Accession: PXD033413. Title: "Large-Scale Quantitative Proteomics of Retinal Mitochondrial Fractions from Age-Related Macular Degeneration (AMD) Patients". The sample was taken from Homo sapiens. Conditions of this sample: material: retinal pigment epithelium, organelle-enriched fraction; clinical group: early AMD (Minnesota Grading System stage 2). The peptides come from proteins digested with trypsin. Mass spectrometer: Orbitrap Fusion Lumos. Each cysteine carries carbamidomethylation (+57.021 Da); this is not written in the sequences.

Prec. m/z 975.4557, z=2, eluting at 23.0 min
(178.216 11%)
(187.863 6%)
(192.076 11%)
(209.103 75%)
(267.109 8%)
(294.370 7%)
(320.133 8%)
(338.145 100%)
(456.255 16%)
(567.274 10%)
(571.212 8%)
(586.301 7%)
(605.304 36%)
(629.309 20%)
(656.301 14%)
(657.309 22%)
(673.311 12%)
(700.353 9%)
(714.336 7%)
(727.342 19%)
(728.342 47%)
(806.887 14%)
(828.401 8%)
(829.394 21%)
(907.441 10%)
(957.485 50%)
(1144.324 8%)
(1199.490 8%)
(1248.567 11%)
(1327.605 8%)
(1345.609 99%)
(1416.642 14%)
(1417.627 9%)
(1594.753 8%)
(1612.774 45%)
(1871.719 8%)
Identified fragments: {"y8": 907.441, "y11": 1248.567, "y12": 1345.609, "y12++": 673.311, "y13": 1416.642, "y15": 1612.774, "y15++": 806.887, "b2": 209.103, "b3": 338.145, "b6": 605.304, "b11++": 586.301, "y12-H2O": 1327.605, "y15-H2O": 1594.753, "b3-H2O": 320.133, "HE internal": 267.109, "PPEDK internal": 567.274}
Peptide call: AHEPVAPPEDKESESEAK (high)
Modifications: none | Chemical formula: C82H128N22O33 | Calculated mass: 1948.9014 Da | Error: -2.3 ppm | Share of listed intensity explained: 60% | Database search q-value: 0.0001 | Protein match: Phosphatidate cytidylyltransferase 2 (CDS2, O95674) | Position in protein: 9-26 | Protein's organism: Homo sapiens | Precursor neutral mass: 1948.897 Da | Specificity: one end was not made by the enzyme | Stretches of unproven order: A1-H2, P4-V5, P8-D10, E12-K18